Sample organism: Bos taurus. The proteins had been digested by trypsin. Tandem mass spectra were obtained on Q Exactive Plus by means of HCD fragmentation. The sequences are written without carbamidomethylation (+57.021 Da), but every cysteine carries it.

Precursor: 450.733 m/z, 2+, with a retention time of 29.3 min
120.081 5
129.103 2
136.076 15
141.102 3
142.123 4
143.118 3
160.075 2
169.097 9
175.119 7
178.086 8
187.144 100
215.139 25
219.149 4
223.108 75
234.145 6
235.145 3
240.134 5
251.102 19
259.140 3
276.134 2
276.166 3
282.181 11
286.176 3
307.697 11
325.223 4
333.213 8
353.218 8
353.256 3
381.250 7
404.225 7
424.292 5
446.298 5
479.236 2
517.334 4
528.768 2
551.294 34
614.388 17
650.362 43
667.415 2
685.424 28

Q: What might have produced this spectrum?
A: SYVFQTR (0.99)

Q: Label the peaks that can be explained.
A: 223.108 -> a2, 650.362 -> y5, 551.294 -> y4, 251.102 -> b2, 136.076 -> immonium Y, 404.225 -> y3, 175.119 -> y1, 120.081 -> immonium F, 276.166 -> y2, 259.140 -> y2-17, 276.134 -> internal FQ
Looks chimeric with: TIAPALVSK (2+), giving 215.139 -> b2, 234.145 -> y2, 286.176 -> b3, 333.213 -> y3, 446.298 -> y4, 517.334 -> y5, 614.388 -> y6, 685.424 -> y7